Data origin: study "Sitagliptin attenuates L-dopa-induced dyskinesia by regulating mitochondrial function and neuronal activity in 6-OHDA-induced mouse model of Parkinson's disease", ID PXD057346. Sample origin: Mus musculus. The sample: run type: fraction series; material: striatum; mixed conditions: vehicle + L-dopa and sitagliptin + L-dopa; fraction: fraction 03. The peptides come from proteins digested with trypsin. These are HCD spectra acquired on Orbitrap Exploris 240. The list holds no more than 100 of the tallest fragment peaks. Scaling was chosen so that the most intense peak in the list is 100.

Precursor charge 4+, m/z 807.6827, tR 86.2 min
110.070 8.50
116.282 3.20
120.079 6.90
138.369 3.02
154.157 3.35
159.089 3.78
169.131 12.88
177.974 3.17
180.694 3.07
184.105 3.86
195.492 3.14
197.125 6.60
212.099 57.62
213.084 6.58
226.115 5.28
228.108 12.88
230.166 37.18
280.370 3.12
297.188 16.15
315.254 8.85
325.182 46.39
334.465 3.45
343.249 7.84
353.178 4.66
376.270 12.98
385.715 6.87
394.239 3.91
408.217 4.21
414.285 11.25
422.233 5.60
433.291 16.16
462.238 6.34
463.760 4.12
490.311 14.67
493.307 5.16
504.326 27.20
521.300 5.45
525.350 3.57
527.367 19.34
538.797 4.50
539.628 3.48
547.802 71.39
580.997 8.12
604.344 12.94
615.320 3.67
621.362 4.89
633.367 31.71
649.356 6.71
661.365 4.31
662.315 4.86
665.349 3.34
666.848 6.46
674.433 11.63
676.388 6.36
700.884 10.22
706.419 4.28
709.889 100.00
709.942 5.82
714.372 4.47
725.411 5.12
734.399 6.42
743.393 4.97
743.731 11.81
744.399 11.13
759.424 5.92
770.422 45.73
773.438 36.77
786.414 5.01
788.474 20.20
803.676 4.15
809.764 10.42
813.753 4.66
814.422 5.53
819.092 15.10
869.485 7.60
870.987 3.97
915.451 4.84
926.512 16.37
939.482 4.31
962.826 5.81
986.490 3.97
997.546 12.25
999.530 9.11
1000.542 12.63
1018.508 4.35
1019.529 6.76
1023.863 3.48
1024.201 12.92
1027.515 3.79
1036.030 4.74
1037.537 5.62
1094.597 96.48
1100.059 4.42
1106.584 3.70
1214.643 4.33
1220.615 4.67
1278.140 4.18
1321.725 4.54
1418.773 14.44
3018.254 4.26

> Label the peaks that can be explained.
376.270 is y1, 490.311 is y2, 676.388 is y3, 773.438 is y4, 999.530 is y6, 870.987 is y10 2+, 580.997 is y10 3+, 743.393 is y14 3+, 1220.615 is y16 2+, 343.249 is b1, 414.285 is b2, 527.367 is b3, 674.433 is b4, 788.474 is b5, 1000.542 is b7, 743.731 is b15 3+, 819.092 is b17 3+, 1106.584 is b15-NH3 2+, 315.254 is a1, 120.079 is imm(F), 159.089 is imm(W), 230.166 is intact tag

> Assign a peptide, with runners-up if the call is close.
1. (+229.16)-LALFNPDVSWDRK(+229.16)NNPEPWNK(+229.16) - very strong, 99%

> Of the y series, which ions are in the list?
y1, y2, y3, y4, y6, y10, y14 and y16.

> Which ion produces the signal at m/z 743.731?
m/z 743.731 corresponds to b15 3+, i.e. the first 15 residues (LALFNPDVSWDRKNN), charge 3+.

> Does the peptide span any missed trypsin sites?
Yes: after R12 and K13 (2 in all).